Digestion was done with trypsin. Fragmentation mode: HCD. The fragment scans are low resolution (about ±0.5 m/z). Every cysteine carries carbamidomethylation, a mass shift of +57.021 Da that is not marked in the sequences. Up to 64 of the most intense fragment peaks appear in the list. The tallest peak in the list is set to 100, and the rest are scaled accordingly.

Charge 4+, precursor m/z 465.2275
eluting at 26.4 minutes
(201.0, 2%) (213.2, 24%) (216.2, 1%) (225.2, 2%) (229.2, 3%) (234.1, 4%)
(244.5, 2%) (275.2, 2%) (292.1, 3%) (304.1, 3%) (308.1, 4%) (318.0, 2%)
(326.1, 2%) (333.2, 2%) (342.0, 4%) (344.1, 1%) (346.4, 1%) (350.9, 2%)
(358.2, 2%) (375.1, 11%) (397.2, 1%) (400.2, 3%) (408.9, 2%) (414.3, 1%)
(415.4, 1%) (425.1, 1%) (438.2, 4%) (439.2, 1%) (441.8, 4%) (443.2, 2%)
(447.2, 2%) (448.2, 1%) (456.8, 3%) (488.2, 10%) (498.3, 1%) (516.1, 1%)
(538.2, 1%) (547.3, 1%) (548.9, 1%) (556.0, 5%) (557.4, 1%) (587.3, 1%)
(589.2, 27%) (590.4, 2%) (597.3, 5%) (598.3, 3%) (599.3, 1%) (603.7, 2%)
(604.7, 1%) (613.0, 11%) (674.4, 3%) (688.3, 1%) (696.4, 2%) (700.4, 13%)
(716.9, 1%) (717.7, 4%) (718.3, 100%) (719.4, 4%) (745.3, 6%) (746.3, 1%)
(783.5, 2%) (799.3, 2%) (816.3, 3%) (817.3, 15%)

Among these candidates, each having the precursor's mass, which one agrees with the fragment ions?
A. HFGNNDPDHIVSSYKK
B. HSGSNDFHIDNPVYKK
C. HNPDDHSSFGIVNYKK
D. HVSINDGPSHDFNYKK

B, sequence HSGSNDFHIDNPVYKK. Matching b and y ions: 4 for A, 16 for B, 7 for C and 7 for D.

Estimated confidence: very high, 99%
Matched peaks:
mz,ion
375.1,y6^2
438.2,y3
439.2,y3 isotope
441.8,b8^2
556.0,b10^2
613.0,b11^2
745.3,b7
746.3,b7 isotope
817.3,y14^2